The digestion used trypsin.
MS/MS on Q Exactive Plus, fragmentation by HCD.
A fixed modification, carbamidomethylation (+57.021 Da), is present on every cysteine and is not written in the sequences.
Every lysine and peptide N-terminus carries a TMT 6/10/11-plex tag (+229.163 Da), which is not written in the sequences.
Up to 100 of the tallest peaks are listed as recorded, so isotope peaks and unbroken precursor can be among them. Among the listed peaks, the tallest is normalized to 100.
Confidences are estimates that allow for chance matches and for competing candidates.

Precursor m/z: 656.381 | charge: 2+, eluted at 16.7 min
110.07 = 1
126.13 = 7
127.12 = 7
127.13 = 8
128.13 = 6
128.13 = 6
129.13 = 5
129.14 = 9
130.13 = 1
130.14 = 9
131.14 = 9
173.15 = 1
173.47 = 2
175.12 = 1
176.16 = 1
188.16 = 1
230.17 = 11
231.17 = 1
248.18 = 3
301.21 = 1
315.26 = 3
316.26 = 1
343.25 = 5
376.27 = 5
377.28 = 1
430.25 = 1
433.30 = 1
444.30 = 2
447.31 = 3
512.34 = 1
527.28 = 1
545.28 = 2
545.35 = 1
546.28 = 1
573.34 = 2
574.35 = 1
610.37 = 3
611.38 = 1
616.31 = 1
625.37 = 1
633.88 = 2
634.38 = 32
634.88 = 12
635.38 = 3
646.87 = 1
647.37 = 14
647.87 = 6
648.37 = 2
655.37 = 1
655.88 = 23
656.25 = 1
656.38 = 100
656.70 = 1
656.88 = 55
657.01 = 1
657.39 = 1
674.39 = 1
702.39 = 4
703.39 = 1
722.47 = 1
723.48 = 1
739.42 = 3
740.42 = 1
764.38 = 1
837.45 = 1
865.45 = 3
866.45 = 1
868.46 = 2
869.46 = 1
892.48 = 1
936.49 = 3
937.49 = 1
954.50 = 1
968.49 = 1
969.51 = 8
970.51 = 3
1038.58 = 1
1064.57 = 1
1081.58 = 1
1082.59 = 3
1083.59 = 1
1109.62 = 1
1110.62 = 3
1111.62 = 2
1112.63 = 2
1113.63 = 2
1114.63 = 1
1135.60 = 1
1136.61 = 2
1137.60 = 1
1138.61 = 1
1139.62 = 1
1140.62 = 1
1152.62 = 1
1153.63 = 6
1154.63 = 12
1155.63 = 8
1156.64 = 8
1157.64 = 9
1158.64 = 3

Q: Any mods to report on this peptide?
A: None to report.

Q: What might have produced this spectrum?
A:
1) ITEEYAK | very high

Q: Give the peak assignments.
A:
  376.27 y1
  447.31 y2
  610.37 y3
  739.42 y4
  868.46 y5
  969.51 y6
  343.25 b1
  444.30 b2
  573.34 b3
  702.39 b4
  865.45 b5
  936.49 b6
  315.26 a1
  545.35 a3
  674.39 a4
  837.45 a5
  656.38 precursor^2
  230.17 cleaved tag
  126.13 reporter ion
  127.12 reporter ion
  127.13 reporter ion
  128.13 reporter ion
  128.13 reporter ion
  129.13 reporter ion
  129.14 reporter ion
  130.13 reporter ion
  130.14 reporter ion
  131.14 reporter ion
  231.17 cleaved tag isotope
  316.26 a1 isotope
  377.28 y1 isotope
  574.35 b3 isotope
  611.38 y3 isotope
  656.88 precursor^2 isotope
  657.39 precursor^2 2nd isotope
  703.39 b4 isotope
  740.42 y4 isotope
  866.45 b5 isotope
  869.46 y5 isotope
  937.49 b6 isotope
  970.51 y6 isotope